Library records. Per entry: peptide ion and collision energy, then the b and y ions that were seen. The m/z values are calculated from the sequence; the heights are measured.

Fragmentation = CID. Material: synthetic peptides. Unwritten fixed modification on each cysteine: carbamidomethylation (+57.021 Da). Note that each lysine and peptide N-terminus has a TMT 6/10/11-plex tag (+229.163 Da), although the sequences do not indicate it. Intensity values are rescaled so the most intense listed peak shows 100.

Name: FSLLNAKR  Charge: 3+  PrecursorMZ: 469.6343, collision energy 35
175.119: 20 (y1)
266.692: 3 (y2²⁺)
302.211: 6 (y3²⁺)
359.232: 5 (y4²⁺)
377.239: 9 (b1)
415.774: 7 (y5²⁺)
472.316: 2 (y6²⁺)
515.832: 35 (y7²⁺)
532.377: 1 (y2)
577.355: 58 (b3)
603.414: 17 (y3)
616.892: 100 (b7²⁺)
690.439: 18 (b4)
717.457: 2 (y4)
804.482: 6 (b5)
830.541: 1 (y5)
875.519: 3 (b6)

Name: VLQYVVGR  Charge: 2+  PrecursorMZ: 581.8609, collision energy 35
175.119: 24 (y1)
215.642: 1 (y4²⁺)
232.140: 5 (y2)
297.174: 1 (y5²⁺)
329.239: 44 (b1)
331.209: 9 (y3)
361.203: 2 (y6²⁺)
417.745: 19 (y7²⁺)
430.277: 12 (y4)
442.323: 29 (b2)
570.381: 43 (b3)
593.341: 21 (y5)
721.399: 29 (y6)
733.445: 56 (b4)
832.513: 62 (b5)
834.483: 100 (y7)
931.581: 35 (b6)
988.603: 56 (b7)

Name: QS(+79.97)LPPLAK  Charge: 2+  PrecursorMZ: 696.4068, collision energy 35
358.229: 9 (b1)
376.276: 20 (y1)
377.755: 4 (y5²⁺)
447.313: 6 (y2)
525.227: 5 (b2)
560.397: 4 (y3)
638.311: 26 (b3)
657.450: 12 (y4)
735.364: 3 (b4)
754.502: 100 (y5)
867.586: 27 (y6)
945.501: 4 (b6)
1016.538: 8 (b7)
1034.585: 3 (y7)